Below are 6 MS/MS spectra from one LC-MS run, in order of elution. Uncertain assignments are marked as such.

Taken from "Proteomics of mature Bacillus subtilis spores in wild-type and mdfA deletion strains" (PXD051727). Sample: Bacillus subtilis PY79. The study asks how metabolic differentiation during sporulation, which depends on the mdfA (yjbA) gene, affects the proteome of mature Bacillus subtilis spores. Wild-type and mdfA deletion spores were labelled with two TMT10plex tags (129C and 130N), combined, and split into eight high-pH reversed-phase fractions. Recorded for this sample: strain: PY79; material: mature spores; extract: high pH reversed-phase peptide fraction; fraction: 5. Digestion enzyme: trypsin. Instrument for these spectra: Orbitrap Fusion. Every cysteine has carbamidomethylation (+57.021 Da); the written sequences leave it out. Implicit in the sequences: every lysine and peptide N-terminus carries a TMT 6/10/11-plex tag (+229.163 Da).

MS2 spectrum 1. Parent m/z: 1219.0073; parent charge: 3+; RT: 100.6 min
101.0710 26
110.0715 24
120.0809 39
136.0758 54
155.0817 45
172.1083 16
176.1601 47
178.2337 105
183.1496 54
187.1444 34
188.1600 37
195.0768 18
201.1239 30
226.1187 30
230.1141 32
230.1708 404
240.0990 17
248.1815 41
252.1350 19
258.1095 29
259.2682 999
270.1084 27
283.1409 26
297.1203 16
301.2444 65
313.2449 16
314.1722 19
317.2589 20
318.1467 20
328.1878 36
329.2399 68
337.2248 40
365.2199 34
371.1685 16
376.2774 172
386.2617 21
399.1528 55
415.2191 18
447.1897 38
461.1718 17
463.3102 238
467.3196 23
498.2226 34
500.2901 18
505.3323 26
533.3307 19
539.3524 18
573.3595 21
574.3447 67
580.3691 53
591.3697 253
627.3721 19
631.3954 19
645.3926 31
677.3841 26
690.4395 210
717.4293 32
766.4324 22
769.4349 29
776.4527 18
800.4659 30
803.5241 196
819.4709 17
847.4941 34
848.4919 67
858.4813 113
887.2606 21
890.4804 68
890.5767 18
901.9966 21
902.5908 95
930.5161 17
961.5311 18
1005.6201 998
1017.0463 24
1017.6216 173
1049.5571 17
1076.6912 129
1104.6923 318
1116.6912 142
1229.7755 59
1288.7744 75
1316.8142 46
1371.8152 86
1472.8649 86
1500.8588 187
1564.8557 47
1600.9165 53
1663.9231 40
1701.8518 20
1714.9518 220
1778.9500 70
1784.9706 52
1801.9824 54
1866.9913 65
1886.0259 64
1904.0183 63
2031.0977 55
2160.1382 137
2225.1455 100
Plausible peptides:
1) VGFKDVPSM(ox)EVDSTQELSLVDVLVQSK selected as M+2 [highly likely, 95%]
Peak labels:
m/z 101.07: imm Q
m/z 120.08: imm F
m/z 201.12: internal LS
m/z 230.11: internal TQ
m/z 230.17: whole tag
m/z 240.10: internal QE-18
m/z 258.11: internal QE
m/z 301.24: a1
m/z 314.17: internal VDV
m/z 328.19: internal LVD
m/z 329.24: b1
m/z 376.28: y1
m/z 386.26: b2
m/z 415.22: internal SLVD
m/z 461.17: internal PSM(ox)E
m/z 463.31: y2
m/z 505.33: a3
m/z 533.33: b3
m/z 573.36: y3-18
m/z 574.34: y3-17
m/z 591.37: y3
m/z 677.38: internal GFKD
m/z 690.44: y4
m/z 803.52: y5
m/z 902.59: y6
m/z 1005.62: b5
m/z 1017.62: y7
m/z 1076.69: a6
m/z 1104.69: b6
m/z 1116.69: y8
m/z 1229.78: y9
m/z 1288.77: b8
m/z 1316.81: y10
m/z 1371.82: b9-64
m/z 1500.86: b10-64
m/z 1564.86: b10
m/z 1663.92: b11
m/z 1714.95: b12-64
m/z 1778.95: b12
m/z 1801.98: b13-64
m/z 2031.10: b15-64
m/z 2160.14: b16-64

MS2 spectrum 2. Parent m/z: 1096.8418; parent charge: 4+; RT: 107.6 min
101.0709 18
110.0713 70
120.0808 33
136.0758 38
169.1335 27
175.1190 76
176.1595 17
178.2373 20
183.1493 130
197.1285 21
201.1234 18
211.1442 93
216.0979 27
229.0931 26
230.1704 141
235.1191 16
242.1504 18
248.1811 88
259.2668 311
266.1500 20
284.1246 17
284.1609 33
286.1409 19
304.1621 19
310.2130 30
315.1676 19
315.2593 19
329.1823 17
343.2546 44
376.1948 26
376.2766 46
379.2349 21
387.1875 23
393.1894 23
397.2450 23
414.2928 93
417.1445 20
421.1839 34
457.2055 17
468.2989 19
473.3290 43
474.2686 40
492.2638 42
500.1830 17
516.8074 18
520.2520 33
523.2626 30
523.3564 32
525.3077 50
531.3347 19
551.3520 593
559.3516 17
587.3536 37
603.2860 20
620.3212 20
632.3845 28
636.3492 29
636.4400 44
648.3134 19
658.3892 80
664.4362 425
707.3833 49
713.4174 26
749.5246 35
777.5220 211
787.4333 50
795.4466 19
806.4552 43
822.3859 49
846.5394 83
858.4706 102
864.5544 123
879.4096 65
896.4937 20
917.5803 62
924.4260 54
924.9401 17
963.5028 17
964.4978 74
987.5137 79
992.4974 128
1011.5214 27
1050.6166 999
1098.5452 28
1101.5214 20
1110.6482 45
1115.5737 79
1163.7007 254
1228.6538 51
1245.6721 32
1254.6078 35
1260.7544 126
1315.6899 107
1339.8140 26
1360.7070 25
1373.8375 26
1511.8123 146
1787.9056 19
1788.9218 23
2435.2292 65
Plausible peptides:
1) IAHIISADLPIVSQIM(ox)PGEHVQFEPVSLQEAEALAVER selected as M+2 [highly likely, 95%]
Peak labels:
m/z 101.07: imm Q
m/z 110.07: imm H
m/z 120.08: imm F
m/z 169.13: internal PV-28
m/z 175.12: y1
m/z 183.15: internal LP-28
m/z 197.13: internal PV
m/z 201.12: internal IS
m/z 211.14: internal LP
m/z 216.10: internal SQ
m/z 230.17: whole tag
m/z 242.15: internal QI
m/z 266.15: internal PVS-18
m/z 284.12: internal PGE
m/z 284.16: internal PVS
m/z 304.16: y2
m/z 310.21: internal PIV
m/z 315.17: internal VSQ
m/z 315.26: a1
m/z 329.18: internal SQI
m/z 343.25: b1
m/z 387.19: internal ISAD
m/z 397.25: internal PIVS
m/z 414.29: b2
m/z 421.18: internal PGEH
m/z 468.30: b7^2
m/z 474.27: y4
m/z 516.81: b8-18^2
m/z 520.25: internal PGEHV
m/z 523.36: a3
m/z 525.31: internal PIVSQ
m/z 551.35: b3
m/z 587.35: y5
m/z 636.44: a4
m/z 648.31: internal PGEHVQ
m/z 658.39: y6
m/z 664.44: b4
m/z 749.52: a5
m/z 777.52: b5
m/z 787.43: y7
m/z 846.54: b6-18
m/z 858.47: y8
m/z 864.55: b6
m/z 917.58: b7-18
m/z 987.51: y9
m/z 1050.62: b8
m/z 1098.55: y10-17
m/z 1115.57: y10
m/z 1163.70: b9
m/z 1228.65: y11
m/z 1260.75: b10
m/z 1315.69: y12
m/z 1373.84: b11
m/z 1511.81: y14
m/z 2435.23: y22

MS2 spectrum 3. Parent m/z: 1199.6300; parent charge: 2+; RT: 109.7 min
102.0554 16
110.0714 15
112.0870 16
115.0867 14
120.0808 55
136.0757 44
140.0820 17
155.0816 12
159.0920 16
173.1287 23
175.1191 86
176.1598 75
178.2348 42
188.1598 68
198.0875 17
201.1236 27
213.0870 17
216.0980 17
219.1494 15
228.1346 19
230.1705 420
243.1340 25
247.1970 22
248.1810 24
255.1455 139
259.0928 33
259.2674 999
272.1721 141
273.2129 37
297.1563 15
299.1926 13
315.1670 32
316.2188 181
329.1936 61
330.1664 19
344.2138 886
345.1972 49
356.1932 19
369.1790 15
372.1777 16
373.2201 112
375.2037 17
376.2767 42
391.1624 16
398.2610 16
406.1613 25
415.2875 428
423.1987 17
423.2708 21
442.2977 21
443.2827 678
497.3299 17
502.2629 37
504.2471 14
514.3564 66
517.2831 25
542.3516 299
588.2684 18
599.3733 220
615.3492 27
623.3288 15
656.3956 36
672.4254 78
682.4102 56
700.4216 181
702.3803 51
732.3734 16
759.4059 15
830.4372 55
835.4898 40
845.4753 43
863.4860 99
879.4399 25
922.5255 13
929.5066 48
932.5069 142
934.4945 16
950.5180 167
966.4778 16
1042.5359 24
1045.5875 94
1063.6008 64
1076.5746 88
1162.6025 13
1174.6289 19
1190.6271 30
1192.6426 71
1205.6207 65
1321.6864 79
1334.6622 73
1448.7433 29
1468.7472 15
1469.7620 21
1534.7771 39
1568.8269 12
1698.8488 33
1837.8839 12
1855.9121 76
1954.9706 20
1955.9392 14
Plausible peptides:
1) NVVGTYSIEEFVQSLETPR selected as M+1 [almost certain, 99%]
Peak labels:
m/z 102.06: imm E
m/z 112.09: imm R-17
m/z 120.08: imm F
m/z 136.08: imm Y
m/z 173.13: internal SI-28
m/z 175.12: y1
m/z 198.09: internal QS-18
m/z 201.12: internal SI
m/z 216.10: internal QS
m/z 228.13: internal VQ
m/z 230.17: whole tag
m/z 243.13: internal IE
m/z 255.15: y2-17
m/z 259.09: internal EE
m/z 272.17: y2
m/z 297.16: internal VQS-18
m/z 315.17: internal VQS
m/z 316.22: a1
m/z 330.17: internal SIE
m/z 344.21: b1
m/z 356.19: y3-17
m/z 372.18: internal IEE
m/z 373.22: y3
m/z 375.20: internal FVQ
m/z 406.16: internal EEF
m/z 415.29: a2
m/z 443.28: b2
m/z 502.26: y4
m/z 504.25: internal EFVQ
m/z 514.36: a3
m/z 542.35: b3
m/z 599.37: b4
m/z 615.35: y5
m/z 672.43: a5
m/z 682.41: b5-18
m/z 700.42: b5
m/z 702.38: y6
m/z 830.44: y7
m/z 835.49: a6
m/z 845.48: b6-18
m/z 863.49: b6
m/z 922.53: a7
m/z 929.51: y8
m/z 932.51: b7-18
m/z 950.52: b7
m/z 1045.59: b8-18
m/z 1063.60: b8
m/z 1076.57: y9
m/z 1174.63: b9-18
m/z 1190.63: p-17^2
m/z 1192.64: b9
m/z 1205.62: y10
m/z 1321.69: b10
m/z 1334.66: y11
m/z 1468.75: b11
m/z 1469.76: b11 iso1
m/z 1534.78: y13
m/z 1855.91: y16
m/z 1954.97: y17

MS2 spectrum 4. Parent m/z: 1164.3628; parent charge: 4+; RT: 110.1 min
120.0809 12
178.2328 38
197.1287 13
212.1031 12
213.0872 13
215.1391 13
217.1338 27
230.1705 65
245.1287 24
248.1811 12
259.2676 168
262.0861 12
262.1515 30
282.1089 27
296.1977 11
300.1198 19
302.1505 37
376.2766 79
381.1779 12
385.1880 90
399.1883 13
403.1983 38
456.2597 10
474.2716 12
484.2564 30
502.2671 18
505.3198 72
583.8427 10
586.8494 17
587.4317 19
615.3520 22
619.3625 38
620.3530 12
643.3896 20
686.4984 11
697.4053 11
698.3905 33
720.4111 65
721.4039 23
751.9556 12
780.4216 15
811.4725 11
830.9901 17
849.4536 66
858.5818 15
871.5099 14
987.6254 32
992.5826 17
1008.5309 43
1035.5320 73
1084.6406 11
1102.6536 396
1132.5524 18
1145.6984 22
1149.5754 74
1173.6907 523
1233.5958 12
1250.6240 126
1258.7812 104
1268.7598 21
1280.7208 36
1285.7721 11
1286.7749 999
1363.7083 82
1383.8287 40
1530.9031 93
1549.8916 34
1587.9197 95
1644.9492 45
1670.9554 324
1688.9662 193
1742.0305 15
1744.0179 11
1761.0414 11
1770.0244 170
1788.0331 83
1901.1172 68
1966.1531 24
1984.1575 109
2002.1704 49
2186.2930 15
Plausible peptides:
1) KVTAEDALPFGTVLTLAATGSEM(ox)NPDSVITNWETNEK selected as M+1 [highly likely, 90%]
2) KVTAEDALPFGTVLTLAATGSEM(ox)N(deam)PDSVITNWETNEK [less likely, 5%]
A deamidated peptide is hard to tell from a heavier isotope of the unmodified one.
Peak labels for the leading candidate:
m/z 120.08: imm F
m/z 197.13: internal LT-18
m/z 212.10: internal NP
m/z 213.09: internal PD
m/z 215.14: internal LT
m/z 217.13: internal PF-28
m/z 230.17: whole tag
m/z 245.13: internal PF
m/z 262.09: internal M(ox)N
m/z 282.11: internal PDS-18
m/z 300.12: internal PDS
m/z 302.15: internal PFG
m/z 376.28: y1
m/z 399.19: internal PDSV
m/z 403.20: internal PFGT
m/z 502.27: internal PFGTV
m/z 505.32: y2
m/z 587.43: b1
m/z 615.35: internal PFGTVL
m/z 619.36: y3
m/z 686.50: b2
m/z 720.41: y4
m/z 849.45: y5
m/z 858.58: b4
m/z 987.63: b5
m/z 992.58: b15-18^2
m/z 1035.53: y6
m/z 1084.64: b6-18
m/z 1102.65: b6
m/z 1132.55: y7-17
m/z 1145.70: a7
m/z 1149.58: y7
m/z 1173.69: b7
m/z 1233.60: y8-17
m/z 1250.62: y8
m/z 1258.78: a8
m/z 1268.76: b8-18
m/z 1286.77: b8
m/z 1363.71: y9
m/z 1383.83: b9
m/z 1530.90: b10
m/z 1587.92: b11
m/z 1670.96: b12-18
m/z 1688.97: b12
m/z 1770.02: b13-18
m/z 1788.03: b13
m/z 1901.12: b14
m/z 1984.16: b15-18
m/z 2002.17: b15
m/z 2186.29: b17

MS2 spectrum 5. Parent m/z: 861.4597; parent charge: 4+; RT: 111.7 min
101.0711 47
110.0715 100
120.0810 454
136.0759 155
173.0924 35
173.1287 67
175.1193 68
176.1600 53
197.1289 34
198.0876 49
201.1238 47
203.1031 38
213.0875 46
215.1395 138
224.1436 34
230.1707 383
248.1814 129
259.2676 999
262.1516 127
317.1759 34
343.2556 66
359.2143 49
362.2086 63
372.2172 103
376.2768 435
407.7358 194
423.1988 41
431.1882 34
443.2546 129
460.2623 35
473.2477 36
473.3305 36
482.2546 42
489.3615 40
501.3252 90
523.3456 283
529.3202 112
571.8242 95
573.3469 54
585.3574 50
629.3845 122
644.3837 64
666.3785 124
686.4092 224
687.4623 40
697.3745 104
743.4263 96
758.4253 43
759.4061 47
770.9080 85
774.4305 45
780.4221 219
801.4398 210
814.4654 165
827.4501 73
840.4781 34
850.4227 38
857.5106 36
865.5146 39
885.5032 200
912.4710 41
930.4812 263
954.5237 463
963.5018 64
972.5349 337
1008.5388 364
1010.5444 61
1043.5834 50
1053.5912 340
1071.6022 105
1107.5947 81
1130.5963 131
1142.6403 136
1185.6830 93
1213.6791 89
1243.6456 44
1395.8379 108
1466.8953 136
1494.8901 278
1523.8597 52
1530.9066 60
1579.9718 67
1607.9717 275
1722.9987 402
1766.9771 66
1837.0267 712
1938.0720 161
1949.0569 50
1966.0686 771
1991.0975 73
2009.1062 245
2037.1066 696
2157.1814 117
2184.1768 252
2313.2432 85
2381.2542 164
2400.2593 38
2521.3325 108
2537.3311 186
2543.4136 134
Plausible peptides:
1) ETIANTLGRPLVLN(deam)DEAFQSIEDYFK [more likely than not, 65%]
2) ETIANTLGRPLVLNDEAFQ(deam)SIEDYFK [less likely, 15%]
3) ETIANTLGRPLVLNDEAFQSIEDYFK selected as M+1 [less likely, 10%]
A deamidated peptide is hard to tell from a heavier isotope of the unmodified one.
Peak labels for the leading candidate:
m/z 101.07: imm Q
m/z 120.08: imm F
m/z 136.08: imm Y
m/z 230.17: whole tag
m/z 359.21: b1
m/z 376.28: y1
m/z 460.26: b2
m/z 523.35: y2
m/z 573.35: b3
m/z 644.38: b4
m/z 686.41: y3
m/z 758.43: b5
m/z 801.44: y4
m/z 912.47: y5-18
m/z 930.48: y5
m/z 1010.54: b17-18^2
m/z 1130.60: y7
m/z 1185.68: b9
m/z 1466.90: a12
m/z 1494.89: b12
m/z 1579.97: a13
m/z 1607.97: b13
m/z 1723.00: b14
m/z 1949.06: b16-18
m/z 2313.24: b19
m/z 2400.26: b20

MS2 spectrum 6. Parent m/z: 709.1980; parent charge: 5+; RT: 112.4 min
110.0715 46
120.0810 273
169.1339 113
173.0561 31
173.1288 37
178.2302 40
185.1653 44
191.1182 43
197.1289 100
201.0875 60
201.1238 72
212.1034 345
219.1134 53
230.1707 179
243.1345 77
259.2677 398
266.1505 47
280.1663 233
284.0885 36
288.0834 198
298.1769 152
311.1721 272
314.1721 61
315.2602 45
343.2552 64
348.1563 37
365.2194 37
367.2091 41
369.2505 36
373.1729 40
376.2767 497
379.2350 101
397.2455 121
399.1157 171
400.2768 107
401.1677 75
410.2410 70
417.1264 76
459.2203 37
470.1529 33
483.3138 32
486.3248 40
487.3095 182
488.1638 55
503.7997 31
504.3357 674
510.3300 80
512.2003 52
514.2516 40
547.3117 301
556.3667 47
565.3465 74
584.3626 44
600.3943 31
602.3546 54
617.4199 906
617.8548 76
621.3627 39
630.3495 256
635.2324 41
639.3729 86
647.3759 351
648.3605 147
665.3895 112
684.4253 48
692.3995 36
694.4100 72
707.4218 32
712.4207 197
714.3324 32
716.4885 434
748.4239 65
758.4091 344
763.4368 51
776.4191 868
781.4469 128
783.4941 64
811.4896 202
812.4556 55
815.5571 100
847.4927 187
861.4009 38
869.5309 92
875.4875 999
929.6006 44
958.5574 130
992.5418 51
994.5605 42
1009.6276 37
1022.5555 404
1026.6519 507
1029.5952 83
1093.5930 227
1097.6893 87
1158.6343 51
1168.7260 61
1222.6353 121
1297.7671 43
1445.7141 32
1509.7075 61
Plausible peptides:
1) IGM(ox)TQVFAEN(deam)GDLIPVTVIEAAPNVVLQK [highly likely, 90%]
Peak labels:
m/z 120.08: imm F
m/z 169.13: internal PV-28
m/z 173.06: internal N(deam)G
m/z 173.13: internal VT-28
m/z 191.12: internal FA-28
m/z 197.13: internal PV
m/z 201.09: internal AE
m/z 201.12: internal VT
m/z 212.10: internal PN
m/z 219.11: internal FA
m/z 230.17: whole tag
m/z 243.13: internal IE
m/z 280.17: internal PVT-18
m/z 288.08: internal N(deam)GD
m/z 298.18: internal PVT
m/z 311.17: internal PNV
m/z 314.17: internal IEA
m/z 315.26: a1
m/z 343.26: b1
m/z 348.16: internal FAE
m/z 376.28: y1
m/z 397.25: internal PVTV
m/z 400.28: b2
m/z 401.17: internal N(deam)GDL
m/z 410.24: internal PNVV
m/z 417.13: internal EN(deam)GD
m/z 483.31: b3-64
m/z 486.32: y2-18
m/z 487.31: y2-17
m/z 504.34: y2
m/z 510.33: internal PVTVI
m/z 547.31: b3
m/z 584.36: b4-64
m/z 600.39: y3-17
m/z 617.42: y3
m/z 630.35: b4-18
m/z 639.37: internal PVTVIE
m/z 648.36: b4
m/z 712.42: b5-64
m/z 716.49: y4
m/z 748.42: a5
m/z 758.41: b5-18
m/z 776.42: b5
m/z 811.49: b6-64
m/z 815.56: y5
m/z 847.49: a6
m/z 875.49: b6
m/z 929.60: y6
m/z 958.56: b7-64
m/z 994.56: a7
m/z 1009.63: y7-17
m/z 1022.56: b7
m/z 1026.65: y7
m/z 1029.60: b8-64
m/z 1093.59: b8
m/z 1097.69: y8
m/z 1158.63: b9-64
m/z 1168.73: y9
m/z 1222.64: b9
m/z 1297.77: y10
m/z 1445.71: b12-64
m/z 1509.71: b12